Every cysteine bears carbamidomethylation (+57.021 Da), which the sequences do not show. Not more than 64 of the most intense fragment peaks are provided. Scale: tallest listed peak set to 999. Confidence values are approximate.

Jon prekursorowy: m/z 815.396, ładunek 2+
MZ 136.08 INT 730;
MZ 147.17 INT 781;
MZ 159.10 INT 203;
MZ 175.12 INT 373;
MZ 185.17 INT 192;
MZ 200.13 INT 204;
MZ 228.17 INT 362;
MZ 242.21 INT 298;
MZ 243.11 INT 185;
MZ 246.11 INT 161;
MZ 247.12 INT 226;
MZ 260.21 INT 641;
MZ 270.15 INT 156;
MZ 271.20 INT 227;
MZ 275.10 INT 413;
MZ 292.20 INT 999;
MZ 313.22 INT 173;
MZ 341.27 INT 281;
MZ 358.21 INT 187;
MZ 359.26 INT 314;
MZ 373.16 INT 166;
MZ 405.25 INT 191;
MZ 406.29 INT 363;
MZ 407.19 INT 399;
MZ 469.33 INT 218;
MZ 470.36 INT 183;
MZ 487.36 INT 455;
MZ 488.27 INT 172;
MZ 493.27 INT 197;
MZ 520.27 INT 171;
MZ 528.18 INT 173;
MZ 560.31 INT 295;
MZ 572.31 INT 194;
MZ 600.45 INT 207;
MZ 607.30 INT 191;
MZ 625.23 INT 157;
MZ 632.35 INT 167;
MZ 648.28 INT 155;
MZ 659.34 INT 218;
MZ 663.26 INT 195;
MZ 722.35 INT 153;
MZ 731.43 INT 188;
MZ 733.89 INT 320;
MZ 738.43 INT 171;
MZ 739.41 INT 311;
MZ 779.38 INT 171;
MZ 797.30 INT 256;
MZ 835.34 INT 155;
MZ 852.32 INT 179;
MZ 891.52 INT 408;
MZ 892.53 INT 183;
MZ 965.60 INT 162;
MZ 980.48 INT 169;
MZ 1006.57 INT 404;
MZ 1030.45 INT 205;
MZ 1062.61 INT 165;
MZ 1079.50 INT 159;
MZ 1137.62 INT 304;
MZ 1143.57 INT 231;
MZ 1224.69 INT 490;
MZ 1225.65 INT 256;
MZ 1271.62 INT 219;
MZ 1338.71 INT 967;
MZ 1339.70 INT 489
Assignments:
| m/z | ion |
|---|---|
| 147.17 | y1 +K |
| 260.21 | y2 +I |
| 359.26 | y3 +V |
| 487.36 | y4 +Q |
| 600.45 | y5 +L |
| 731.43 | y6 +M |
| 891.52 | y7 +C |
| 1006.57 | y8 +D |
| 1137.62 | y9 +M |
| 1224.69 | y10 +S |
| 1338.71 | y11 +N |
| 733.89 | y12++ +K |
| 292.20 | b2 +YK |
| 406.29 | b3 +N |
| 493.27 | b4 +S |
| 739.41 | b6 +MD |
| 1030.45 | b8 +CM |
| 1143.57 | b9 +L |
| 572.31 | b9++ |
| 1271.62 | b10 +Q |
| 242.21 | y2-H2O |
| 341.27 | y3-H2O |
| 469.33 | y4-H2O |
| 275.10 | b2-NH3 |
| 607.30 | b5-NH3 |
| 722.35 | b6-NH3 |
| 488.27 | y4 M+1 |
| 892.53 | y7 M+1 |
| 1225.65 | y10 M+1 |
| 1339.70 | y11 M+1 |
Likeliest peptide: YKNSMDCMLQVIK (confidence 0.99)
Theoretical neutral mass: 1628.7725 Da; Intensity explained: 59%; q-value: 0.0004; Observed mass: 1628.777 Da; Order not shown by the fragments: none

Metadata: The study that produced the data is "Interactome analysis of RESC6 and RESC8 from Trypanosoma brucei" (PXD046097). The biological source of the sample is Trypanosoma brucei. Sample conditions: strain: procyclic form 29-13; material: mitochondrial extract; extract: streptavidin pulldown of biotinylated proteins; genotype: parental (no TurboID). For digestion, trypsin was used. Spectra from Orbitrap Fusion Lumos, fragmentation method HCD. Low-resolution MS/MS; allow 0.5 m/z on fragment masses.